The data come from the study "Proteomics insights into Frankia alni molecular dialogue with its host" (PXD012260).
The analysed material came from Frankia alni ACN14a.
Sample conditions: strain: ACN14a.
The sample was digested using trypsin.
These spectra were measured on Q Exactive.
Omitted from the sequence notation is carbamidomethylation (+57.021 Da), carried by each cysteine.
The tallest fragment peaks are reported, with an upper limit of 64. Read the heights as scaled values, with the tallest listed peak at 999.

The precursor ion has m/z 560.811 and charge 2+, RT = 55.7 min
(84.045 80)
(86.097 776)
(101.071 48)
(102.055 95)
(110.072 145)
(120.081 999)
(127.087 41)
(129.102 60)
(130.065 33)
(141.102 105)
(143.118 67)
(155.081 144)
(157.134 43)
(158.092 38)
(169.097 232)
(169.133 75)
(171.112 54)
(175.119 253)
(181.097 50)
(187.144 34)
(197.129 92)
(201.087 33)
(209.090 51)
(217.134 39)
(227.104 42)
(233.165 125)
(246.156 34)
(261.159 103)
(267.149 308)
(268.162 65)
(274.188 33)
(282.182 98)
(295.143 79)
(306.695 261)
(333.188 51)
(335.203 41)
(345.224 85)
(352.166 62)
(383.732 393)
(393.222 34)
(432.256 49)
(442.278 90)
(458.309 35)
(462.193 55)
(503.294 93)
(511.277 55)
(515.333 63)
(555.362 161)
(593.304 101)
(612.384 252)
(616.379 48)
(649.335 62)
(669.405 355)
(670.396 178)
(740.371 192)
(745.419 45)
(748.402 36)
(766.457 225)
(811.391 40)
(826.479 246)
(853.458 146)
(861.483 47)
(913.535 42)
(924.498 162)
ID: VPALFAEFAR
Est. probability: 99%
Modified residues: none
Matched intensity: 40%
Bond coverage: 8 of 9
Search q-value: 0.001
Protein: Methyltransferase (FRAAL3702, Q0RJG7)
Location: 134-143
Residues the ladder does not order: A6-E7
Peak labels:
ion	m/z
immonium E-H2O	84.045
immonium L/I	86.097
immonium E	102.055
immonium F	120.081
y1-NH3	158.092
a2	169.133
y1	175.119
b2	197.129
y2	246.156
b3	268.162
int PAL	282.182
y3	393.222
y9²⁺	511.277
y5	593.304
y6	740.371
y7	853.458
y8	924.498
Apparently also in the isolation window: FFGVDLPVAR/2 at m/z 560.81, with b2 295.143, y3 345.224, b3 352.166, y4 442.278, y5 555.362, y8 826.479